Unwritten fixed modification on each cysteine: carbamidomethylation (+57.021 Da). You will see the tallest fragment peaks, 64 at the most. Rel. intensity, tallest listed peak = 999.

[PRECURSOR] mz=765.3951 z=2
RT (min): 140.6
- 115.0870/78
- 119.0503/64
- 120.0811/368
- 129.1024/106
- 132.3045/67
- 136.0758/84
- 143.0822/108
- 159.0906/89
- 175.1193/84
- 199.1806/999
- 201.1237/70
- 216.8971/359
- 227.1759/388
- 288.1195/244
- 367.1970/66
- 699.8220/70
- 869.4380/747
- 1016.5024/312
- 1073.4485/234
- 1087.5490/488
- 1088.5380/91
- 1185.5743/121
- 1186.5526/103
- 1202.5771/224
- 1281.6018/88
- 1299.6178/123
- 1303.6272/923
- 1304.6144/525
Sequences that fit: {"LLTDAFPLYENLV and a sodium ion in place of a proton (+21.982 Da), position not fixed by the fragments": "90%"}
Organism: Streptococcus mutans
Fragment matches:
y7: 869.4380
y8: 1016.5024
y9: 1087.5490
y10: 1202.5771
y11: 1303.6272
b2: 227.1759
b10: 1185.5743
b11: 1299.6178
b11-H2O: 1281.6018
a2: 199.1806
int. TDA: 288.1195
imm F: 120.0811
imm Y: 136.0758

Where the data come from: The material is from Streptococcus mutans serotype C. enzyme=trypsin. Instrument = Q Exactive HF.